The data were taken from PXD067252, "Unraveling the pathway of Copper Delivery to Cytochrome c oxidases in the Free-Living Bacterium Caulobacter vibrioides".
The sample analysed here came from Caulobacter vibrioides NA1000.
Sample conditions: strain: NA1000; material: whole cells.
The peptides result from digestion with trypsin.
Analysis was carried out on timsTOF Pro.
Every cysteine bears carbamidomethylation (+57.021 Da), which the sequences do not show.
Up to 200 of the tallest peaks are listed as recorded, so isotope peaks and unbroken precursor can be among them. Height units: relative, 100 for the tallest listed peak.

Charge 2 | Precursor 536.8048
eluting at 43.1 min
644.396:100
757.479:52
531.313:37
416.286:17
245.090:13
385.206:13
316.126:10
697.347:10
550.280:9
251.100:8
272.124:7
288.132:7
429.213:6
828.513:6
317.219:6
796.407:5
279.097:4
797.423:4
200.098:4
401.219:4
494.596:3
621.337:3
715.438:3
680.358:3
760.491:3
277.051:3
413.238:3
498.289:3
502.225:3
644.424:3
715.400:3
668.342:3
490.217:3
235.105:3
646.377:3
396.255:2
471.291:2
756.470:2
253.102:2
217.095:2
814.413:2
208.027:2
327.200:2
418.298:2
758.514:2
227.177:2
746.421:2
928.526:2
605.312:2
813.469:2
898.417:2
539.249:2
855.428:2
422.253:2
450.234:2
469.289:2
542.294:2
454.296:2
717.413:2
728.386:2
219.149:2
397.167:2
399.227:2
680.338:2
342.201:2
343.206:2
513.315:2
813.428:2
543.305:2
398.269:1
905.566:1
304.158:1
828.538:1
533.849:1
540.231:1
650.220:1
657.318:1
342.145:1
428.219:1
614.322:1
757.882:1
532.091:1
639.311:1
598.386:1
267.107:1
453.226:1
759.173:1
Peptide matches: {"D[-18.0106]FAIIDVGLK": "90%"}
Modifications: dehydration on D1; Source protein: 30S ribosomal protein S1 (CCNA_03702, A0A0H3CCW5); Protein positions: 43-52; Taxon: Caulobacter vibrioides; Observed mass: 1071.595 Da
Matched peaks: 217.095 (a2), 245.090 (b2), 272.124 (internal DVG), 288.132 (a3), 316.126 (b3), 317.219 (y3), 342.201 (internal IID), 385.206 (internal IDVG), 401.219 (a4), 413.238 (internal AIID), 416.286 (y4), 429.213 (b4), 531.313 (y5), 542.294 (b5), 639.311 (b6-H2O), 644.396 (y6), 657.318 (b6), 757.479 (y7), 828.513 (y8)